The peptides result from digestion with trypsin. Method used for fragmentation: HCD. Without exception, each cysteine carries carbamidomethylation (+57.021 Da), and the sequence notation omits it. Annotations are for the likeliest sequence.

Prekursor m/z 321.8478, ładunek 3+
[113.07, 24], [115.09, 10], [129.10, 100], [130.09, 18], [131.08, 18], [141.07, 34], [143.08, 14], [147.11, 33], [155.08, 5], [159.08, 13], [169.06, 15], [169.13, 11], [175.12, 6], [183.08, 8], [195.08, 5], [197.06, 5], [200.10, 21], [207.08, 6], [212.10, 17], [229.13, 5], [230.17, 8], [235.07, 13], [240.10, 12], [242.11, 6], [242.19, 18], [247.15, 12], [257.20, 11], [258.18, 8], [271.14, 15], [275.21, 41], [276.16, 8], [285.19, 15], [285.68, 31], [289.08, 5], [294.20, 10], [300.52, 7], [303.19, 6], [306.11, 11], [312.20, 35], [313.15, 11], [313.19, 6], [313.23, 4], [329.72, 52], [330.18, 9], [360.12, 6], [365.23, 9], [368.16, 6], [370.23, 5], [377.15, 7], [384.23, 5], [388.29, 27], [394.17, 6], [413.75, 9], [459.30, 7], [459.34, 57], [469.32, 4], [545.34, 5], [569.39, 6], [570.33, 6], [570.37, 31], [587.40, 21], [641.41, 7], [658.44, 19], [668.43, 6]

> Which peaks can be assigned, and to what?
y1 (147.11), y2 (275.21), y3 (388.29), y4++ (230.17), y5++ (294.20), y6++ (329.72), y7++ (365.23), b2 (235.07), b3 (306.11), b4 (377.15), y1-H2O (129.10), y1-NH3 (130.09), y2-H2O (257.20), y2-NH3 (258.18), y5-NH3++ (285.68), b3-CH4SO (242.11), b4-CH4SO (313.15), a2 (207.08), parent-CH4SO+++ (300.52), internal AAQ (271.14), internal QAL (313.19), internal ALK (313.23), internal AQAL (384.23)

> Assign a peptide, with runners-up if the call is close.
M(+15.99)SAAQALKK
Conf.: 0.99
Next best: n/a

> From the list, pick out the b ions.
b2, b3 and b4.